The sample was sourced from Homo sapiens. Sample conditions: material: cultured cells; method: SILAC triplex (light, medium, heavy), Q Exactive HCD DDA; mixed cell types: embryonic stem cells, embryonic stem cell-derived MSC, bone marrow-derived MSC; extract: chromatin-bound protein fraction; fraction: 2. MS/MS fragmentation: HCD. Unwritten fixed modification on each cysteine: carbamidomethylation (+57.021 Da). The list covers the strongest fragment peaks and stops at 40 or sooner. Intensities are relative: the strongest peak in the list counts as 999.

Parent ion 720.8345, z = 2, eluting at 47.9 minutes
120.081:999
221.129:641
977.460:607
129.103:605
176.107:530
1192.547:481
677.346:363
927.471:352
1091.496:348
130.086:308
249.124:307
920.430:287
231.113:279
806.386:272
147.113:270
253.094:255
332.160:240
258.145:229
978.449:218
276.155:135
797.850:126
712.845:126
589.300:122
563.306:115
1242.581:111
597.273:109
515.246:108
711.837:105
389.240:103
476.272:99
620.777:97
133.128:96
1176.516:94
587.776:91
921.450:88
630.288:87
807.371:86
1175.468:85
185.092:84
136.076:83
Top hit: FTTNGNENSSIEK
Certainty: very high
Other possibilities: none in contention
Mods: none; Molecular formula: C59H93N17O25; Calculated mass: 1439.6529 Da; Explained intensity: 71%; Source protein: Lipopolysaccharide-responsive and beige-like anchor protein (LRBA, P50851); Order not fixed by the main ion series: F1-T2
Fragment ions: 147.113 is y1, 276.155 is y2, 389.240 is y3, 476.272 is y4, 563.306 is y5, 677.346 is y6, 806.386 is y7, 920.430 is y8, 977.460 is y9, 1091.496 is y10, 1192.547 is y11, 249.124 is b2, 129.103 is y1-H2O, 130.086 is y1-NH3, 258.145 is y2-H2O, 587.776 is y11-H2O(2+), 231.113 is b2-H2O, 332.160 is b3-H2O, 221.129 is a2, 711.837 is prec-H2O(2+), 120.081 is imm F